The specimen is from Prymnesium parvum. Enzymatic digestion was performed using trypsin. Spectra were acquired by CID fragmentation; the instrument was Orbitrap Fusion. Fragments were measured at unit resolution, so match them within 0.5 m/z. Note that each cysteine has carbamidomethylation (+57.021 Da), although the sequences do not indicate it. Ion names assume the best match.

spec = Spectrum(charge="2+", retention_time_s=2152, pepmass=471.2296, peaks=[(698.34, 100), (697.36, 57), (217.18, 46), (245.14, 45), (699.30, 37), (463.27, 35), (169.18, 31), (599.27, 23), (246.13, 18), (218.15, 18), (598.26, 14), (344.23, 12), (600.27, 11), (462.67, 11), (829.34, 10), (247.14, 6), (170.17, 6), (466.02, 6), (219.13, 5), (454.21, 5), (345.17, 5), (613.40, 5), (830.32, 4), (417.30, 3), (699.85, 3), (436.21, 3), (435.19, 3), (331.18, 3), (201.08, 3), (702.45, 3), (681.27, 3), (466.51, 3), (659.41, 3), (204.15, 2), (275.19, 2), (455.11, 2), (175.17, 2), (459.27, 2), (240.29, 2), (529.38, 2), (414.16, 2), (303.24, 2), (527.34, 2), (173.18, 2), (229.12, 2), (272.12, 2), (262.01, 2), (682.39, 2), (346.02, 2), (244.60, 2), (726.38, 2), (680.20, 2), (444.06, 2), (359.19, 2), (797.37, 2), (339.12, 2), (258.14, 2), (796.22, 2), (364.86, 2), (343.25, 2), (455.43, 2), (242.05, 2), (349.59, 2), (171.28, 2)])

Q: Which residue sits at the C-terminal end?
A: K, that is, lysine.

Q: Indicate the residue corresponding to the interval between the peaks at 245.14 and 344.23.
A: Taking the difference yields 99.09, in agreement with valine (V), residue mass 99.07.

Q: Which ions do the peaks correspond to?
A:
217.18  a2
245.14  b2
275.19  y2
344.23  b3
417.30  y3-H2O
435.19  y3
598.26  y4
697.36  y5

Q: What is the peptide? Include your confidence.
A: IMVYCQK
Est. probability: 95%
Not ruled out: none found

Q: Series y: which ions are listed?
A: y2, y3, y4 and y5.

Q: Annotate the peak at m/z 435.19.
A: m/z 435.19 corresponds to y3, i.e. the last 3 residues (CQK), charge 1+.